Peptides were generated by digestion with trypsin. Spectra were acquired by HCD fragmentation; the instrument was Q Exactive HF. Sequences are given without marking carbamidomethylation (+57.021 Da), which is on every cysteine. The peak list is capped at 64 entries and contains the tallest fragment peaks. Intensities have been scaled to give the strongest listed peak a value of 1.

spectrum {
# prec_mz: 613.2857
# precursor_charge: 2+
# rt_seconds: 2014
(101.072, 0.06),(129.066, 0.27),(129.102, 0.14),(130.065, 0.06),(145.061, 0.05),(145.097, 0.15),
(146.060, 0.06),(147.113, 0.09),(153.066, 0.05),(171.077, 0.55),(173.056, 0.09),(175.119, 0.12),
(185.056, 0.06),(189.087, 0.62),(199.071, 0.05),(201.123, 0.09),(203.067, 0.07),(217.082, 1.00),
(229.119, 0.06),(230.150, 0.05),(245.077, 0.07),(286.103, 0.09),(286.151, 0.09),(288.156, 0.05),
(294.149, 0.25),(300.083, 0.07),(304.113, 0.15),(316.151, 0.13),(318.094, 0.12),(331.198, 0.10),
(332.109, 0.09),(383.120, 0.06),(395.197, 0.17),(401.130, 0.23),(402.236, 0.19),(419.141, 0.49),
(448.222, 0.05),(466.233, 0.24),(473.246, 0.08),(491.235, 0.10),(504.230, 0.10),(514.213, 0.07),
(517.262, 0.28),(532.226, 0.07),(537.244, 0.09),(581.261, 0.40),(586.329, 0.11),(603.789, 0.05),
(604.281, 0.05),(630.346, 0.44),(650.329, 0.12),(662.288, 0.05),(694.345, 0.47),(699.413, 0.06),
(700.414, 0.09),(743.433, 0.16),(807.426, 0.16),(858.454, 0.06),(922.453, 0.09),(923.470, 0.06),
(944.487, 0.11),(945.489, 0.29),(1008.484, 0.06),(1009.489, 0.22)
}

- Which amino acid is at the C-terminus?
  Lysine, K.

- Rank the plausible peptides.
  TDSDIIDATM(ox)K
Confidence in the match: 99%
Could also be: none found

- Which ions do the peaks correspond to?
  129.102 (y1-H2O), 147.113 (y1), 185.056 (internal DS-H2O), 189.087 (a2), 199.071 (b2-H2O), 201.123 (internal DI-CO), 203.067 (internal DS), 217.082 (b2), 229.119 (internal DI), 230.150 (y2-CH4SO), 286.103 (b3-H2O), 294.149 (y2), 300.083 (internal DSD-H2O), 304.113 (b3), 316.151 (internal SDI), 318.094 (internal DSD), 331.198 (y3-CH4SO), 395.197 (y3), 401.130 (b4-H2O), 402.236 (y4-CH4SO), 419.141 (b4), 448.222 (y4-H2O), 466.233 (y4), 504.230 (a5), 514.213 (b5-H2O), 517.262 (y5-CH4SO), 532.226 (b5), 581.261 (y5), 604.281 (prec-H2O(2+)), 630.346 (y6-CH4SO), 694.345 (y6), 743.433 (y7-CH4SO), 807.426 (y7), 858.454 (y8-CH4SO), 922.453 (y8), 945.489 (y9-CH4SO), 1009.489 (y9)

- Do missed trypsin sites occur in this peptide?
  None were missed.